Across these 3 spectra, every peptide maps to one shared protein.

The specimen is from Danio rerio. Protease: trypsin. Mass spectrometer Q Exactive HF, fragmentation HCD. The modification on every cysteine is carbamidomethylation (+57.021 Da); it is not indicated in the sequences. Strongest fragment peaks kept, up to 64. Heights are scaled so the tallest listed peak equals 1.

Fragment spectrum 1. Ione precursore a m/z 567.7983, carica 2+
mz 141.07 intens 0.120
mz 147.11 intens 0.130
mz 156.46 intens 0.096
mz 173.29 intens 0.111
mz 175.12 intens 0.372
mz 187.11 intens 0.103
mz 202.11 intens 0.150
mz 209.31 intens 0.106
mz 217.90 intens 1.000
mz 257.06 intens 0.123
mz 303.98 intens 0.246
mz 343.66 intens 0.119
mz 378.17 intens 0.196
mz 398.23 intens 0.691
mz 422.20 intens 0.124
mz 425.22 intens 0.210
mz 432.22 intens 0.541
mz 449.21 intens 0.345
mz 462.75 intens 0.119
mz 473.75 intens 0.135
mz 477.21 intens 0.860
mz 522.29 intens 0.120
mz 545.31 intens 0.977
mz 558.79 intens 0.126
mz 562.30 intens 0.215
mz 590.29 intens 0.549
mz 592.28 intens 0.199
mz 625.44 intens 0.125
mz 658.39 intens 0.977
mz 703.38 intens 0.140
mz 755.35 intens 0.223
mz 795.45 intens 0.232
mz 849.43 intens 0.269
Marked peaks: 175.12 y1 | 432.22 y3 | 545.31 y4 | 658.39 y5 | 795.45 y6 | 398.23 y6(2+) | 462.75 y7(2+) | 477.21 b4 | 590.29 b5 | 703.38 b6 | 562.30 a5
ID: (-17.03)-QVEHLIQER, probability 99%

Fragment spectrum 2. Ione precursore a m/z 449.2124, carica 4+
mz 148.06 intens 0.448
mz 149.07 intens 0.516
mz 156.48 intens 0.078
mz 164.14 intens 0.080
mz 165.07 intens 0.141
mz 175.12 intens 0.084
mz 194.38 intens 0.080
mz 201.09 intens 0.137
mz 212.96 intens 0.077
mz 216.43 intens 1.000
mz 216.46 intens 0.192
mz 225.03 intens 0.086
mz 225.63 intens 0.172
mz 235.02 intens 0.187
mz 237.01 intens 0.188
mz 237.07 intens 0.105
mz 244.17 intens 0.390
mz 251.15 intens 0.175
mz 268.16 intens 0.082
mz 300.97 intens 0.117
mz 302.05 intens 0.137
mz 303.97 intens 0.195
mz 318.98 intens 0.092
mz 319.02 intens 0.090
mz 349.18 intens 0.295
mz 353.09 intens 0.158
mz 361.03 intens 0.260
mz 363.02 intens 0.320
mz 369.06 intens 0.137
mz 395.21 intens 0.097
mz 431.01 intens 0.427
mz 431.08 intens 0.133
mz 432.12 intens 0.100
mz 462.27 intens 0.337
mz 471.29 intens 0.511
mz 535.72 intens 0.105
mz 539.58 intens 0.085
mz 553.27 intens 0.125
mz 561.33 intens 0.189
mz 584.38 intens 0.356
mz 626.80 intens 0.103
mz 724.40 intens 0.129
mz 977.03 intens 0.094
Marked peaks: 175.12 y1 | 349.18 y3 | 462.27 y4 | 561.33 y5 | 724.40 y6 | 553.27 y9(2+) | 626.80 y10(2+) | 251.15 b2 | 395.21 b4 | 535.72 b9(2+)
ID: LHSGM(+15.99)FDEHYVLSSR, probability 99%

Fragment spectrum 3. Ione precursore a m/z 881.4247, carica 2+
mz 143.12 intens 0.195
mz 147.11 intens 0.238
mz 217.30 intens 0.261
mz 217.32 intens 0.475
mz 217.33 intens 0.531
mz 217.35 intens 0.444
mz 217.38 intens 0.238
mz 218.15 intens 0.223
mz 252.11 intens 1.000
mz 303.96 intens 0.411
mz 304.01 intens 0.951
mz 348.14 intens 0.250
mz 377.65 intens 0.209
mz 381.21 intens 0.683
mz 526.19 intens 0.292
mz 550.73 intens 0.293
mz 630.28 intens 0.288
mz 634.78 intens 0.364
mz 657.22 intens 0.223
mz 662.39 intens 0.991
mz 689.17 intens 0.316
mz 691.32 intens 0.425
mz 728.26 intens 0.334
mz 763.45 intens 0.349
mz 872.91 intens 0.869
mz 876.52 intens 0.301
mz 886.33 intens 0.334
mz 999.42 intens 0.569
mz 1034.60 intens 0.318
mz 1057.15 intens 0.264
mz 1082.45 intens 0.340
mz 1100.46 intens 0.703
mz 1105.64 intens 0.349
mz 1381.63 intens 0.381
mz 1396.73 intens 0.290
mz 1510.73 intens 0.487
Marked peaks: 147.11 y1 | 218.15 y2 | 381.21 y3 | 662.39 y6 | 763.45 y7 | 876.52 y8 | 1034.60 y10 | 1105.64 y11 | 1510.73 y14 | 252.11 b2 | 526.19 b4 | 657.22 b5 | 728.26 b6 | 886.33 b8 | 999.42 b9 | 1100.46 b10 | 550.73 b10(2+) | 634.78 b12(2+) | 1381.63 b13 | 691.32 b13(2+) | 348.14 b3-H2O | 1082.45 b10-H2O | 872.91 p-NH3(2+)
ID: HNNCMASALTPAIYAK, probability 99%

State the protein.
Creatine kinase S-type, mitochondrial (ckmt2a, A0A2R9YJH5).

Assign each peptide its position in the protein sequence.
HNNCMASALTPAIYAK (59-74), LHSGMFDEHYVLSSR (149-163), QVEHLIQER (292-300).

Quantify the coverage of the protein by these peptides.
10%, that is 40 of 417 residues.